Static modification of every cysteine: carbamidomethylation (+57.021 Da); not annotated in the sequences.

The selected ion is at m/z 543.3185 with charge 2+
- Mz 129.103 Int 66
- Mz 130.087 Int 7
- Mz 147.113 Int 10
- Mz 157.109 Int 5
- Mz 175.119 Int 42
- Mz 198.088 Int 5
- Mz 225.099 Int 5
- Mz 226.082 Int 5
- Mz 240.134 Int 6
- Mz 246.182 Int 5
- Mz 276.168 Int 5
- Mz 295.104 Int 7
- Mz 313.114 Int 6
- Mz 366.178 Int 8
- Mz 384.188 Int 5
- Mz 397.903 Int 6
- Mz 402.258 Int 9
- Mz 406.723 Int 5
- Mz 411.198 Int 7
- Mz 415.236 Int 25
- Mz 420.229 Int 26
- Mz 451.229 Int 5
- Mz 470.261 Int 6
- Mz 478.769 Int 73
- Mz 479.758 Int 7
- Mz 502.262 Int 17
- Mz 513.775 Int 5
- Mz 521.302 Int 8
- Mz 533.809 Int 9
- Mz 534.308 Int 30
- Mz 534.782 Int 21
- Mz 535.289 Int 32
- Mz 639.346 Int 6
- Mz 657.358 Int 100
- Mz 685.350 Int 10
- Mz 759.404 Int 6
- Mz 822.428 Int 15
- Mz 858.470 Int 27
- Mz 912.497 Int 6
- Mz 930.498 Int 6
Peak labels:
y1 175.119
y2 276.168
y4 502.262
y6 759.404
y7 858.470
y1-18 157.109
Suggested sequence: KVVKEPETR [98%]
PTMs: none | Bond coverage: 5 of 8 | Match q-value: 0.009 | Neutral mass: 1084.622 Da | Order not fixed by the main ion series: K1-V2, K4-E5, P6-E7

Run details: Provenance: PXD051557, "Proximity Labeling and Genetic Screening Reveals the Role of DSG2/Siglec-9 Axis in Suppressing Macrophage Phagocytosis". Organism: Homo sapiens. Experimental condition: strain: A375 melanoma cell line; material: cells; extract: streptavidin enrichment of biotinylated proteins. The proteins had been digested by trypsin. Run on Q Exactive, fragmented with HCD.